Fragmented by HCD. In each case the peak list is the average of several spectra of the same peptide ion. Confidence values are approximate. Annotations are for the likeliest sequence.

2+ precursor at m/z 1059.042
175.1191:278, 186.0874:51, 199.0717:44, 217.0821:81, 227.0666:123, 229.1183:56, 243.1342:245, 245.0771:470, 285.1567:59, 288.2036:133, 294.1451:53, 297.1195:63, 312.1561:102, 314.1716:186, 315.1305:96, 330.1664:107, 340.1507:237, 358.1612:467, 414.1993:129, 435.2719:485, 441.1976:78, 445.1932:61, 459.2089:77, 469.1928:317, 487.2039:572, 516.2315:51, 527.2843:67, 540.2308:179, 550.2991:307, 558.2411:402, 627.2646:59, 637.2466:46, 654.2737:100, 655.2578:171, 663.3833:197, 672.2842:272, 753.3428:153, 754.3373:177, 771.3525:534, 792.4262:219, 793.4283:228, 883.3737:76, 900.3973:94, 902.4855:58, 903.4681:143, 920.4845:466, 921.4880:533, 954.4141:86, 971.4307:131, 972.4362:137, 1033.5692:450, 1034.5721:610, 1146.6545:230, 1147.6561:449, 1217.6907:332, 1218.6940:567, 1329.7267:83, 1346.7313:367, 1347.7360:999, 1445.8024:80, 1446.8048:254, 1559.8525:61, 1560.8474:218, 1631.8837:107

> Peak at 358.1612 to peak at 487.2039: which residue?
gap=129.0427; residue=glutamate (E); residue mass=129.0426

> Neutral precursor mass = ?
That works out to 2116.069 Da: (m/z − 1.00728) × 2.

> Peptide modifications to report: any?
Yes, as follows: acetylation on the N-terminus.

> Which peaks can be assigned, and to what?
175.12 y1+ +R | 288.20 y2+ +L | 435.27 y3+ +F | 550.30 y4+ +D | 663.38 y5+ +I | 792.43 y6+ +E | 920.48 y7+ +Q | 1033.57 y8+ +I | 1146.65 y9+ +L | 1217.69 y10+ +A | 1346.73 y11+ +E | 1445.80 y12+ +V | 1559.85 y13+ +N | 245.08 b2+ +[+42.0106]-SD | 358.16 b3+ +L | 487.20 b4+ +E | 558.24 b5+ +A | 672.28 b6+ +N | 771.35 b7+ +V | 900.40 b8+ +E | 971.43 b9+ +A | 227.07 b2-H2O+ | 340.15 b3-H2O+ | 469.19 b4-H2O+ | 540.23 b5-H2O+ | 654.27 b6-H2O+ | 655.26 b6-NH3+ | 753.34 b7-H2O+ | 883.37 b8-NH3+ | 954.41 b9-NH3+ | 217.08 a2+ | 330.17 a3+ | 459.21 a4+ | 186.09 int AN | 229.12 int DL | 243.13 int LE | 285.16 int ANV | 297.12 int EAN-H2O | 314.17 int LEA | 315.13 int EAN | 414.20 int EANV | 921.49 y7+ 13C | 972.44 b9+ 13C

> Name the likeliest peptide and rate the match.
1. [+42.0106]-SDLEANVEALIQEIDFLR: firm, 99%

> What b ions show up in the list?
b2, b3, b4, b5, b6, b7, b8 and b9.

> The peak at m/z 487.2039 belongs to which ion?
That's b4+ at m/z 487.2039, in other words the first 4 residues (SDLE), charge 1+.

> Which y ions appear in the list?
y1, y2, y3, y4, y5, y6, y7, y8, y9, y10, y11, y12 and y13.

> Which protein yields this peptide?
Keratin, type II cuticular Hb3 (KRT83, P78385), residues 228 to 245 (shared; other genes: 2).